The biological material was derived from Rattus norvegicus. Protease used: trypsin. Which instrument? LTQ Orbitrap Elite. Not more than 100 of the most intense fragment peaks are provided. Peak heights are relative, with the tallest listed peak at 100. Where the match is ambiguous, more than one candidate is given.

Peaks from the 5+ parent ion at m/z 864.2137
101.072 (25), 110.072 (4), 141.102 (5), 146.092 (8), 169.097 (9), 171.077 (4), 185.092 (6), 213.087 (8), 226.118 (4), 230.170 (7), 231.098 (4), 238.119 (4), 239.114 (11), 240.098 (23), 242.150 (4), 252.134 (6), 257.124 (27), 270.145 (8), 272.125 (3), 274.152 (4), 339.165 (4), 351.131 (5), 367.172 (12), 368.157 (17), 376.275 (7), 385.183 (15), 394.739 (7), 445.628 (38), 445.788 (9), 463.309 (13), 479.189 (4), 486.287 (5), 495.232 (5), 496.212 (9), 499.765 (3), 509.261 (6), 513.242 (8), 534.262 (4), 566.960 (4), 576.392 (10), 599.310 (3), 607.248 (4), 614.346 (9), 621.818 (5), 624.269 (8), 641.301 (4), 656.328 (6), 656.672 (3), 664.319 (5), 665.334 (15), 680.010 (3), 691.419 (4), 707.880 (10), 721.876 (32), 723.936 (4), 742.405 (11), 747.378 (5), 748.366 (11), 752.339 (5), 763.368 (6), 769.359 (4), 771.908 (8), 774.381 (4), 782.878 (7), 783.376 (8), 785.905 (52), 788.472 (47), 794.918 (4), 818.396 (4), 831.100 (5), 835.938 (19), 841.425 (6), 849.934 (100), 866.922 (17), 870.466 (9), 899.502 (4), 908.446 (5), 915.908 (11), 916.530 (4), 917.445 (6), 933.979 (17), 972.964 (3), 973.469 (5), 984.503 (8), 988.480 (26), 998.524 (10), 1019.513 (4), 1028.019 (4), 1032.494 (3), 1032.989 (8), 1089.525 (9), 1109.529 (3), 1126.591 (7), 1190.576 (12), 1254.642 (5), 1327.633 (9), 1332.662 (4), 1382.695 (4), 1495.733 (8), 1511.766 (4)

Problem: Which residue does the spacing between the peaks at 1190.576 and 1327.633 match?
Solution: The peaks are 137.057 apart, matching histidine (H) with residue mass 137.059.

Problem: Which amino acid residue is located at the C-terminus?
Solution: R, arginine.

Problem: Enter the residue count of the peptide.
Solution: Residues: 38.

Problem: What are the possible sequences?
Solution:
#1 [TMT6plex]-AQSEESRPQSLQQPATSTTETPAS[Phospho]PAHTTPQTQNTSGR (0.99)

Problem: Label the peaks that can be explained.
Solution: 534.262 (y5), 763.368 (y7), 988.480 (y9), 1089.525 (y10), 1190.576 (y11), 1327.633 (y12), 664.319 (y12^2), 1495.733 (y14), 748.366 (y14^2), 915.908 (y17^2), 774.381 (b5), 509.261 (b7^2), 621.818 (b9^2), 665.334 (b10^2), 721.876 (b11^2), 785.905 (b12^2), 849.934 (b13^2), 933.979 (b15^2), 984.503 (b16^2), 1028.019 (b17^2), 782.878 (y15-H3PO4^2), 818.396 (y16-H3PO4^2), 866.922 (y17-H3PO4^2), 917.445 (y18-H3PO4^2), 1032.494 (y20-H3PO4^2), 656.328 (b10-H2O^2), 841.425 (b13-NH3^2), 1019.513 (b17-NH3^2), 141.102 (internal PA-CO), 169.097 (internal PA), 213.087 (internal TE-H2O), 226.118 (internal PQ), 231.098 (internal TE), 239.114 (internal HT), 242.150 (internal LQ), 252.134 (internal PAT-H2O), 257.124 (internal QQ), 270.145 (internal PAT), 101.072 (imm(Q)), 110.072 (imm(H)), 230.170 (intact tag), 783.376 (y15-H3PO4^2 M+1), 1032.989 (y20-H3PO4^2 M+1)

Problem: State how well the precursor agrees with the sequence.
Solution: We calculate m/z 864.2102, so the error is +4.1 ppm.

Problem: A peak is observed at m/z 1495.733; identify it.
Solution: m/z 1495.733 is labelled y14, which refers to the last 14 residues (PAHTTPQTQNTSGR), charge 1+.

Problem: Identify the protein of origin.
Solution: Cyclic AMP-dependent transcription factor ATF-2 (Atf2, Q00969), residues 287 to 324.

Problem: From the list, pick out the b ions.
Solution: b5, b7, b9, b10, b11, b12, b13, b15, b16 and b17.